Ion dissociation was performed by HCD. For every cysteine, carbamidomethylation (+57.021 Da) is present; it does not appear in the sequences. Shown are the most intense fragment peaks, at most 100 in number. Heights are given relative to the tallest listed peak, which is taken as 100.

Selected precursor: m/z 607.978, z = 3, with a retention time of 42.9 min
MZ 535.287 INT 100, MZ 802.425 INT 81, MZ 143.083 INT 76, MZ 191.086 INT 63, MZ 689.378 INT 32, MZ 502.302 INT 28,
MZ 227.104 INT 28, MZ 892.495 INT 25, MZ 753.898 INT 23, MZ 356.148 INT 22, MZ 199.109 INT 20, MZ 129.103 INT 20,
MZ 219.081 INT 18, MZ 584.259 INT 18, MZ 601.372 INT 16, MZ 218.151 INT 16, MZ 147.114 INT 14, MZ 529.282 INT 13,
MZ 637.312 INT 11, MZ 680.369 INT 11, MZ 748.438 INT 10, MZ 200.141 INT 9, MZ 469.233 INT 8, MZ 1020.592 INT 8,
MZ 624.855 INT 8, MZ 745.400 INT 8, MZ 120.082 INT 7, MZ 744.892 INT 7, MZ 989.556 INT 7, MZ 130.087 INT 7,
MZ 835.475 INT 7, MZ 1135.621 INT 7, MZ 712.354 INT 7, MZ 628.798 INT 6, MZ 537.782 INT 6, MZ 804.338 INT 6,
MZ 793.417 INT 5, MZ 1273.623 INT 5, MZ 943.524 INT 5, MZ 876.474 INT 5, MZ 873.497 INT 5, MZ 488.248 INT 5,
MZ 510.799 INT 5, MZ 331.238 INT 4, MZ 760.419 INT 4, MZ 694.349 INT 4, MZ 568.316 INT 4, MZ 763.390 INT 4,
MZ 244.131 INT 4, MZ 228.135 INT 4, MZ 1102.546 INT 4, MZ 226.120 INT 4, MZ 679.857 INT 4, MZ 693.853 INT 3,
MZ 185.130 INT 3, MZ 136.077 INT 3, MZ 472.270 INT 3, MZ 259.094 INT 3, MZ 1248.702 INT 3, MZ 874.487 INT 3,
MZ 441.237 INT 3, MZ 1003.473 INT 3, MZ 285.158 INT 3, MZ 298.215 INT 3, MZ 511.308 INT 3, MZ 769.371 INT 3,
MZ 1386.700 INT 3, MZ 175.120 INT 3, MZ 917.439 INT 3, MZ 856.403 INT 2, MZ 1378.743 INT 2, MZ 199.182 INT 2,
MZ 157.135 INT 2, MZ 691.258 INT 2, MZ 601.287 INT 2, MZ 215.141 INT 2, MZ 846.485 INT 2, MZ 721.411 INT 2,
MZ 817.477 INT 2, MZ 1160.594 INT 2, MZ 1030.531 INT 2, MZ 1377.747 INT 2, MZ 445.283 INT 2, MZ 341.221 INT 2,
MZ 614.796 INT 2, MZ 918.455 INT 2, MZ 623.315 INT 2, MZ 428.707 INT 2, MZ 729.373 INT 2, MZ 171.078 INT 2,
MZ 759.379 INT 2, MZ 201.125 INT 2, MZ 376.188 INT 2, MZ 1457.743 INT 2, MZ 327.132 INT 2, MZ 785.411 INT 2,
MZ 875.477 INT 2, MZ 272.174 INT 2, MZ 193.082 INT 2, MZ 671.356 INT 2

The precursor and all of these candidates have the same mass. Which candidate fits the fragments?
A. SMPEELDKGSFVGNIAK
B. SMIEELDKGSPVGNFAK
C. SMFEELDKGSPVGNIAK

SMPEELDKGSFVGNIAK (A). The matched b and y ions number 20 for A, 6 for B and 8 for C.

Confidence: 0.99
Identified fragments: immonium F = 120.08, y1-H2O = 129.10, y1-NH3 = 130.09, y1 = 147.11, int IA-CO = 157.14, int IA = 185.13, a2 = 191.09, int PE-CO = 199.11, y2-H2O = 200.14, y2-NH3 = 201.13, y2 = 218.15, b2 = 219.08, int PE = 227.10, int NI = 228.14, int DK = 244.13, int EE = 259.09, int GNI = 285.16, y3 = 331.24, int PEE = 356.15, y4 = 445.28, int PEEL = 469.23, y5 = 502.30, y10++ = 510.80, y15+++ = 535.29, y11++ = 568.32, int PEELD = 584.26, y6 = 601.37, y12++ = 624.86, y13-H2O++ = 680.37, y13++ = 689.38, int PEELDK = 712.35, y14-H2O++ = 744.89, y14-H2O++ isotope = 745.40, y7 = 748.44, y14++ = 753.90, y15-H2O++ = 793.42, y15++ = 802.43, y8 = 835.48, y9-H2O = 874.49, y9 = 892.50, y10 = 1020.59, y11 = 1135.62, y12 = 1248.70, y13 = 1377.75, y13 isotope = 1378.74